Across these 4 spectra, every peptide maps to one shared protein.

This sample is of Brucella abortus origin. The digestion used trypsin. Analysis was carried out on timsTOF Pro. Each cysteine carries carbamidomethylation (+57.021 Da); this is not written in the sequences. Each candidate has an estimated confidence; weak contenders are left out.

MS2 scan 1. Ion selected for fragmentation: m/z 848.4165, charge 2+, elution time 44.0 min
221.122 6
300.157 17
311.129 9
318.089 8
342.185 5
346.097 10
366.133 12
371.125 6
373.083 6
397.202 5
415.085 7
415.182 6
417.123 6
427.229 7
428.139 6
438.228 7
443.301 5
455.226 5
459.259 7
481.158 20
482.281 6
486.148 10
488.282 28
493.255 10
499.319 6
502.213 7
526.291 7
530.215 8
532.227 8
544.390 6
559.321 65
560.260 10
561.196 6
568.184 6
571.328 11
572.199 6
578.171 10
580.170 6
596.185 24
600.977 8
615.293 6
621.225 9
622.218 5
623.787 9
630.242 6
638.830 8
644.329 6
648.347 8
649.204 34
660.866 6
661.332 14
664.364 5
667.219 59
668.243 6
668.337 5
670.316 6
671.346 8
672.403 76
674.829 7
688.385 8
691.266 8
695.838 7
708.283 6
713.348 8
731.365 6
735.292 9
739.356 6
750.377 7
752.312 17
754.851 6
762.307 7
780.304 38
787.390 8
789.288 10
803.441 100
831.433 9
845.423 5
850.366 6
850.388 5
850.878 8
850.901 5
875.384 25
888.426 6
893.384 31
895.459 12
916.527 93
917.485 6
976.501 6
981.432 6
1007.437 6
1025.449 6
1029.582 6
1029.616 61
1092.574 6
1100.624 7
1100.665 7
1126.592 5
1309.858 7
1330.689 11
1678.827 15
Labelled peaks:
488.282 y4
559.321 y5
672.403 y6
803.441 y7
916.527 y8
1029.616 y9
1100.665 y10
1330.689 y12
366.133 b3
481.158 b4
596.185 b5
667.219 b6
780.304 b7
893.384 b8
578.171 b5-H2O
649.204 b6-H2O
762.307 b7-H2O
875.384 b8-H2O
568.184 a5
752.312 a7
300.157 internal DAI
415.182 internal DDAI
417.123 internal DDDA
427.229 internal LANQ
Likeliest peptide: SYDDDAILMLANQVK
ID confidence: very strong, 99%

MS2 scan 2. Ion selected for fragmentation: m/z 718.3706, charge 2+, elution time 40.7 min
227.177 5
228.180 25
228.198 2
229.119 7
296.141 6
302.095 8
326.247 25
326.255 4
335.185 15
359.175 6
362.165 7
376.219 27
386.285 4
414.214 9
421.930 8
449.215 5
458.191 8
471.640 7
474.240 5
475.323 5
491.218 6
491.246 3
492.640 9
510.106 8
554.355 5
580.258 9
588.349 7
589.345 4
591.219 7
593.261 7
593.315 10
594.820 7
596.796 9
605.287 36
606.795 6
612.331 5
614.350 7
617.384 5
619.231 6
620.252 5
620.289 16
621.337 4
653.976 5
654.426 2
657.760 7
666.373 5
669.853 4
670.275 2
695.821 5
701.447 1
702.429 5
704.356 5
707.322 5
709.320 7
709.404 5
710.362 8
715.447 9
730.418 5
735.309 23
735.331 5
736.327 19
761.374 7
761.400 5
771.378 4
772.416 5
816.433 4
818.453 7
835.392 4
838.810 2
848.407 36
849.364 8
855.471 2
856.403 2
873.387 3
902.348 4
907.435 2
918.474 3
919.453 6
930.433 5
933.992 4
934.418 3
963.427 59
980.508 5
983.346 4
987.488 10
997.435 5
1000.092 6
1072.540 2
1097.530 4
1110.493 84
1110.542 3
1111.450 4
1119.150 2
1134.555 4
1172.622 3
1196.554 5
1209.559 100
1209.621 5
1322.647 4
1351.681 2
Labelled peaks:
376.219 y4
491.246 y5
620.289 y6
735.309 y7
848.407 y8
963.427 y9
1110.493 y10
1209.559 y11
605.287 y11++
1322.647 y12
227.177 b2
326.247 b3
229.119 internal DI
491.218 internal FDID
Likeliest peptide: LIVFDIDEDTGAK
ID confidence: very strong, 99%

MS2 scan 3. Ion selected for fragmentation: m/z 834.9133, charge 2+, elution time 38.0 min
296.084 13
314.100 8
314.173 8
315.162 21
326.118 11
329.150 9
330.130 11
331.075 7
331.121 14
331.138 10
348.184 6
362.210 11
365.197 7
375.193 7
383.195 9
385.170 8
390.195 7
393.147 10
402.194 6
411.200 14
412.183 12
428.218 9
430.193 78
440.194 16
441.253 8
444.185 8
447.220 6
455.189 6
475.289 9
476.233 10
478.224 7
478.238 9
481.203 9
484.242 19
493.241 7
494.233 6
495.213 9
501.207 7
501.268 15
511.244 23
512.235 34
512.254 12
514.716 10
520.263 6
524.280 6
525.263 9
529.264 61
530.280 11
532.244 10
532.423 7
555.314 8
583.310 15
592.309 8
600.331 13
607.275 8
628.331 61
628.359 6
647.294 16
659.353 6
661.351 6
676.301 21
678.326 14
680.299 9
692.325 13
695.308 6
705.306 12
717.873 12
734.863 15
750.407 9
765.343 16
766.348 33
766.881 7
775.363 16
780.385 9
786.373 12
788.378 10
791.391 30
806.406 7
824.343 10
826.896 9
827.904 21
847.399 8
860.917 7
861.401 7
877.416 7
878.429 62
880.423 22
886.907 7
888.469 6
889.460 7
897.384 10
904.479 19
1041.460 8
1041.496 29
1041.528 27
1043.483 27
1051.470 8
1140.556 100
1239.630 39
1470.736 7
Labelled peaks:
476.233 y4
607.275 y5
678.326 y6
765.343 y7
878.429 y8
1041.496 y9
1140.556 y10
1239.630 y11
734.863 y13++
315.162 b3
430.193 b4
529.264 b5
628.331 b6
791.391 b7
904.479 b8
861.401 y8-NH3
512.254 y9-H2O++
412.183 b4-H2O
511.244 b5-H2O
512.235 b5-NH3
501.268 a5
600.331 a6
314.173 internal DVV
330.130 internal EEA
362.210 internal VVY
428.218 internal NDVV
475.289 internal VVYL
Likeliest peptide: VTNDVVYLSAMEEAK
ID confidence: very strong, 99%

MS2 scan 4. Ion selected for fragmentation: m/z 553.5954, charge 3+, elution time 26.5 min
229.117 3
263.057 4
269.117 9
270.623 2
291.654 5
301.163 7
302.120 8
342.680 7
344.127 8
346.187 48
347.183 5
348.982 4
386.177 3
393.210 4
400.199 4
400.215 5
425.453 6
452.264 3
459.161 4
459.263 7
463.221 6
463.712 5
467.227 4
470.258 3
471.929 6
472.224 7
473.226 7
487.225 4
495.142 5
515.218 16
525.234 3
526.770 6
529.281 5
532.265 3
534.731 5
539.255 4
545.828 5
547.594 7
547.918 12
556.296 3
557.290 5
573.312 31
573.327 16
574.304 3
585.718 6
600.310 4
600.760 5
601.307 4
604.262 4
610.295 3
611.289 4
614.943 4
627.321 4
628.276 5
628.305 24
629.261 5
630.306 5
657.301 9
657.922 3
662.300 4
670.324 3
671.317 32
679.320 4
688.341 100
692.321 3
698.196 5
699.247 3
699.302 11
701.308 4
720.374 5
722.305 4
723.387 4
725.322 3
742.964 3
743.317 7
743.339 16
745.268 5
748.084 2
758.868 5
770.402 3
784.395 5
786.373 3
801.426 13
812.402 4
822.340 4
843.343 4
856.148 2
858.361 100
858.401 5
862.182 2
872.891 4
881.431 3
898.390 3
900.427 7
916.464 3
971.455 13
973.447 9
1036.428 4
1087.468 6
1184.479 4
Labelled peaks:
346.187 y3
459.263 y4
573.312 y5
688.341 y6
801.426 y7
916.464 y8
386.177 b4
515.218 b5
628.305 b6
743.339 b7
858.361 b8
971.455 b9
600.760 b11++
657.301 b12++
670.324 y6-H2O
671.317 y6-NH3
784.395 y7-NH3
610.295 b6-H2O
611.289 b6-NH3
725.322 b7-H2O
534.731 b10-H2O++
301.163 a3
487.225 a5
600.310 a6
547.594 prec-H2O+++
547.918 prec-NH3+++
229.117 internal ID
Likeliest peptide: DGRGEIDDIDNLGNR
ID confidence: very strong, 99%

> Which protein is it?
DNA-directed RNA polymerase subunit beta (rpoB, Q57CP8).

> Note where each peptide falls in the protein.
LIVFDIDEDTGAK (108-120), DGRGEIDDIDNLGNR (447-461), VTNDVVYLSAMEEAK (609-623), SYDDDAILMLANQVK (1185-1199).

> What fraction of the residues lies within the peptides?
The covered part amounts to 58 of 1377 residues (4%).